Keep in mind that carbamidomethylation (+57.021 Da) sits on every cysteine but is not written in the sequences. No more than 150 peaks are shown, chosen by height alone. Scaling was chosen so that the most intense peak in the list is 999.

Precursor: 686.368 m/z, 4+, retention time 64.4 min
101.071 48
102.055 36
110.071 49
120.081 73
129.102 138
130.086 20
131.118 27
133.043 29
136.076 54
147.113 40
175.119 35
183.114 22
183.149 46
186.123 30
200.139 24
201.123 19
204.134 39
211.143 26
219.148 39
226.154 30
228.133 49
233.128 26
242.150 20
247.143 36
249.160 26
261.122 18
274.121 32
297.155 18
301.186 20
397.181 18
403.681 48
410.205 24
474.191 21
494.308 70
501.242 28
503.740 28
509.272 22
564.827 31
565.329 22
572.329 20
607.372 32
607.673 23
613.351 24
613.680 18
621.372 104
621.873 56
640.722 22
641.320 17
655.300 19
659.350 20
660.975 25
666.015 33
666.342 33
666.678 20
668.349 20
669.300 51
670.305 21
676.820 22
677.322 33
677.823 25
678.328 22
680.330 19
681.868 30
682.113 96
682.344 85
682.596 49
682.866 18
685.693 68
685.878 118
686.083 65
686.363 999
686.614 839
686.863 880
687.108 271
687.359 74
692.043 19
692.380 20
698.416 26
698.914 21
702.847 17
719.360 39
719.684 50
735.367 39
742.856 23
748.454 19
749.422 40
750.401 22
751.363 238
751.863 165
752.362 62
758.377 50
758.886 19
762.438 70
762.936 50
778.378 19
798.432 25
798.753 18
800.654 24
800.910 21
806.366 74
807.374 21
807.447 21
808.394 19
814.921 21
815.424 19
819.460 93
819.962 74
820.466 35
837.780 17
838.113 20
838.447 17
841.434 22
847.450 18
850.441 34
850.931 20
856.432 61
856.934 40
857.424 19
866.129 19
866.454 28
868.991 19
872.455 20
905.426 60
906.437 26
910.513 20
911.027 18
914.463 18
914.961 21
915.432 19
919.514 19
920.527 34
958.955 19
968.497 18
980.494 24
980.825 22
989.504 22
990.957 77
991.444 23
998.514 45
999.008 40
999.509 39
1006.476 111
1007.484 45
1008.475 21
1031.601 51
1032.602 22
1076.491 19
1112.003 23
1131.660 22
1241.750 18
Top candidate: [Gln->pyro-Glu]-QLLRPGTGPKPIPGQNVTVHCTGFGK, 0.99
PTMs: cyclisation to pyroglutamate on the N-terminus | Elemental formula: C122H196N36O34S | Intensity explained: 67% | Measured neutral mass: 2741.443 Da | Order not shown by the fragments: Q1-R4, P5-T7, G8-K10, T22-F24
Ion assignments: 147.11 [y1], 204.13 [y2], 509.27 [y5], 669.30 [y6], 806.37 [y7], 403.68 [y7^2], 905.43 [y8], 1006.48 [y9], 503.74 [y9^2], 702.85 [y13^2], 751.36 [y14^2], 501.24 [y14^3], 856.43 [y16^2], 750.40 [y22^3], 494.31 [b4], 749.42 [b7], 1031.60 [b10], 564.83 [b11^2], 1241.75 [b12], 621.37 [b12^2], 698.42 [b14^2], 762.44 [b15^2], 819.46 [b16^2], 868.99 [b17^2], 919.51 [b18^2], 613.35 [b18^3], 692.04 [b20^3], 866.13 [b25^3], 129.10 [y1-18], 130.09 [y1-17], 186.12 [y2-18], 742.86 [y14-17^2], 910.51 [b18-18^2], 681.87 [prec-18^4], 682.11 [prec-17^4], 686.36 [prec^4], 183.11 [internal VT-18], 183.15 [internal PI-28], 201.12 [internal VT], 211.14 [internal PI], 226.15 [internal PK], 397.18 [internal PGQN], 410.21 [internal PGTGP], 101.07 [immonium Q], 110.07 [immonium H], 120.08 [immonium F], 133.04 [immonium C(cam)], 565.33 [b11^2+i], 621.87 [b12^2+i], 670.31 [y6+i], 686.61 [prec^4+i], 686.86 [prec^4+2i], 692.38 [b20^3+i], 698.91 [b14^2+i], 751.86 [y14^2+i], 752.36 [y14^2+2i], 762.94 [b15^2+i], 807.37 [y7+i], 819.96 [b16^2+i], 820.47 [b16^2+2i], 856.93 [y16^2+i], 906.44 [y8+i], 1007.48 [y9+i], 1032.60 [b10+i]

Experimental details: Sample conditions: material: tempeh; extract: SDS lysate, S-Trap tryptic peptides. enzyme=trypsin. The measurements used Orbitrap Exploris 480 as the mass spectrometer and HCD for fragmentation.